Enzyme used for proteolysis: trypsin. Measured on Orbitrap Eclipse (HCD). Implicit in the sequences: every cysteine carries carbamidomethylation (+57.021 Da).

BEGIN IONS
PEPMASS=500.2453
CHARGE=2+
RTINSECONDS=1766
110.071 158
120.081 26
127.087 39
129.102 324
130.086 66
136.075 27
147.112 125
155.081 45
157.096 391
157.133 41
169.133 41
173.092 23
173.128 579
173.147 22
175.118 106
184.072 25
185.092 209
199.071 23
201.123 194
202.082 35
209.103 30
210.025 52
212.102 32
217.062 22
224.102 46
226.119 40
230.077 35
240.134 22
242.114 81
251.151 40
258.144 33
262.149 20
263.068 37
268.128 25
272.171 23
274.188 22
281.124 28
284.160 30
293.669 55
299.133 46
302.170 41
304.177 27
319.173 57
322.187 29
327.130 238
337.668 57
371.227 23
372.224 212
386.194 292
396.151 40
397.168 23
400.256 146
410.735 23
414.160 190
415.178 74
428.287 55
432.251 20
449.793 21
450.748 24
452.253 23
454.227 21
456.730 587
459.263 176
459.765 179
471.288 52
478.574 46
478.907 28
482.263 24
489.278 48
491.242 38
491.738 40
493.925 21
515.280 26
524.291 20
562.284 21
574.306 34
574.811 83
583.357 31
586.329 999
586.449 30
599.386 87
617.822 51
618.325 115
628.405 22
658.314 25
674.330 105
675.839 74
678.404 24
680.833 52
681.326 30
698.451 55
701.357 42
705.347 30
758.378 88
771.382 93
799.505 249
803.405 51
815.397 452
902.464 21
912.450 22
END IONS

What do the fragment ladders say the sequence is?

Precursor m/z = 500.2453, charge = 2+, neutral mass = 998.476 Da.

Stepping through the y ions from the C-terminus, beginning from water plus a proton (19.018):
y1 175.118: +156.100 = R
y2 262.149: +87.031 = S
y3 319.173: +57.024 = G
y4 432.251: +113.078 = L/I
y5 489.278: +57.027 = G
y6 586.329: +97.051 = P
y7 701.357: +115.028 = D
y8 758.378: +57.021 = G
y9 815.397: +57.019 = G
y10 912.450: +97.053 = P
Delta mass, final y ion to intact peptide (MH+): 87.03 = S

b series (read from the N-terminus; start 1.007, a proton):
b2 185.092: +184.085 = a mass that would fit P + S
b3 242.114: +57.022 = G
b4 299.133: +57.019 = G
b5 414.160: +115.027 = D
b? 681.326: +267.166 = an unassigned stretch
What is left from the last b ion to MH+ less water: 300.15 = an unassigned stretch

The peptide in the match is SPGGDPGLGSR, at 998.478 Da by calculation. The mass differences alone cannot distinguish L from I.

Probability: 99%
Peak identities:
y1+: 175.118
y2+: 262.149
y3+: 319.173
y4+: 432.251
y5+: 489.278
y6+: 586.329
y6++: 293.669
y7+: 701.357
y8+: 758.378
y9+: 815.397
y10+: 912.450
y10++: 456.730
b2+: 185.092
b3+: 242.114
b4+: 299.133
b5+: 414.160
b8+: 681.326
b3-H2O+: 224.102
b4-H2O+: 281.124
b5-H2O+: 396.151
a2+: 157.096
parent-H2O++: 491.242
parent-NH3++: 491.738
int PG-CO: 127.087
int PG: 155.081
int PGG: 212.102
int GGD: 230.077
int LGS-H2O: 240.134
int LGS: 258.144
int PGGD: 327.130
Likely interfering peptide: TVTVKVPQK (2+), giving y1+ 147.112, b2+ 201.123, b3+ 302.170, y3+ 372.224, y4+ 471.288, y5+ 599.386, b6+ 628.405, y6+ 698.451, y7+ 799.505